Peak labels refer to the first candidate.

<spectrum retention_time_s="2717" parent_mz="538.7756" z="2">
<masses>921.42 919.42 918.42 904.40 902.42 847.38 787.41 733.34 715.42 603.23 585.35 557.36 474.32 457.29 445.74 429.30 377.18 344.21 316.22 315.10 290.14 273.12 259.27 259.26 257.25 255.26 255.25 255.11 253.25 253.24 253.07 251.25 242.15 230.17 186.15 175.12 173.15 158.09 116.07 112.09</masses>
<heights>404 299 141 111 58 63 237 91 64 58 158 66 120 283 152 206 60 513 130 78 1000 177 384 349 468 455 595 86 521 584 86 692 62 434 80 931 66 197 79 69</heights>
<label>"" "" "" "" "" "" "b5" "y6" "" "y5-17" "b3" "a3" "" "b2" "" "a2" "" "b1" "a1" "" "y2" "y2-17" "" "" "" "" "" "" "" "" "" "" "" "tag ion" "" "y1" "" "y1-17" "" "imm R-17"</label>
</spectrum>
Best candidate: [+229.1629]-NLQSDDR 98%
Calculated monoisotopic mass: 1075.5461 Da | Precursor mass error: -8.8 ppm | Explained intensity: 43% | Bonds covered: 5 of 6 | Species: Mytilus galloprovincialis | Measured neutral mass: 1075.537 Da | Residues the ladder does not order: S4-D5

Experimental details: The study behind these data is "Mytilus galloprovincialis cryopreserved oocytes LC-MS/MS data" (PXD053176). Origin (species): Mytilus galloprovincialis. Sample details: material: oocytes; multiplexed conditions: seawater control, DMSO 1.5 M, ethylene glycol 1.5 M, each cryoprotectant with flash freezing or monitored slow freezing; fraction: 1. Protein digestion was performed with trypsin. Spectrometer: LTQ Orbitrap Elite.